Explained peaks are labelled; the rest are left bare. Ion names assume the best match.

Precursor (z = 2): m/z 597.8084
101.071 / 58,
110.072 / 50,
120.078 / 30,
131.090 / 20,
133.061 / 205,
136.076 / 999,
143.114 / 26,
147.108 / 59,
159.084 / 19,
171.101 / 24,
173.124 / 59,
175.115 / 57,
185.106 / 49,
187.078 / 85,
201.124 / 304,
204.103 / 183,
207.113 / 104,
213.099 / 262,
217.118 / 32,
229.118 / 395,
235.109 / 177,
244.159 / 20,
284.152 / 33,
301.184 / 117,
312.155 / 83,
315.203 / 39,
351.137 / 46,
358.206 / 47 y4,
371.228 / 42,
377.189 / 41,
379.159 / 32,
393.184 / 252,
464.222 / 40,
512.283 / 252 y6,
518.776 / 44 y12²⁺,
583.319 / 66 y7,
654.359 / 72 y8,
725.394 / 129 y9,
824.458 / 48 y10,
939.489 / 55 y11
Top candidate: ASPDVAAAPGPGGK [almost certain]
Modified residues: none
Precursor error: -1.5 ppm
Intensity explained: 15%
Backbone bonds with an ion: 8 of 13
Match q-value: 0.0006
Taxon: Gallus gallus

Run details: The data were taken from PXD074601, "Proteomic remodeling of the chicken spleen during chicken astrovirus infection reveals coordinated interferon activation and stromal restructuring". The sample is from Gallus gallus. The sample was digested using trypsin. Run on Q Exactive.